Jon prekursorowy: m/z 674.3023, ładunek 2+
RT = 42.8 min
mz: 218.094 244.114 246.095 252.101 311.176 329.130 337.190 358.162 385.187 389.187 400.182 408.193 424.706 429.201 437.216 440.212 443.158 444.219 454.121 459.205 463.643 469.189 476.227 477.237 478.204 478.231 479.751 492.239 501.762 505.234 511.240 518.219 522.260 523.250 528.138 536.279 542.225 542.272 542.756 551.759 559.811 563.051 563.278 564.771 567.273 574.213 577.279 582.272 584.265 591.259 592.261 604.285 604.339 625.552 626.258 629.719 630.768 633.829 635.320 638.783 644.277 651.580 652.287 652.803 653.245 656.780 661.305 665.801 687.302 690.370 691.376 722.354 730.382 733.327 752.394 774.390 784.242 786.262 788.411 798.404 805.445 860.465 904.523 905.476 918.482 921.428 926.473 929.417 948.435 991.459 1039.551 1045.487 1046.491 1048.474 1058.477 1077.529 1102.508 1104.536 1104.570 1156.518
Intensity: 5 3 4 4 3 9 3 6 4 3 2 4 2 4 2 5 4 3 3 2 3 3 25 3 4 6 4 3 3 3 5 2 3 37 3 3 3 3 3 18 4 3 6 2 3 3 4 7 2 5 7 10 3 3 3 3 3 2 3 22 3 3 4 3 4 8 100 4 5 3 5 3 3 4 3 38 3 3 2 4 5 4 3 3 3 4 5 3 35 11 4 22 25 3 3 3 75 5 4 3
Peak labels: 218.094 [a2]; 246.095 [b2]; 329.130 [int C[+71.0371]GP]; 459.205 [y3-NH3]; 476.227 [y3]; 523.250 [y8^2+]; 542.756 [y9-H2O^2+]; 551.759 [y9^2+]; 574.213 [b5]; 604.285 [y4]; 638.783 [y10^2+]; 644.277 [y5-NH3]; 661.305 [y5]; 687.302 [b6]; 774.390 [y6]; 948.435 [y7]; 1045.487 [y8]; 1046.491 [y8 M+1]; 1102.508 [y9]
Leading candidate: AC[+71.0371]GPC[+71.0371]IGQWDR, 0.99
Modifications: propionamide on C2 and propionamide on C5 | Elemental formula: C56H86N18O17S2 | Matched intensity: 60% | Bonds covered: 8 of 10 | Species: Homo sapiens | Residues the ladder does not order: W9-R11

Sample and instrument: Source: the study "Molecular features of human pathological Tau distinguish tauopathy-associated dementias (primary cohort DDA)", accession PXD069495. Sample origin: Homo sapiens. Recorded for this sample: material: cerebral cortex; clinical group: chronic traumatic encephalopathy; extract: sarkosyl-insoluble fraction. Enzyme: trypsin. Data were collected on timsTOF Pro.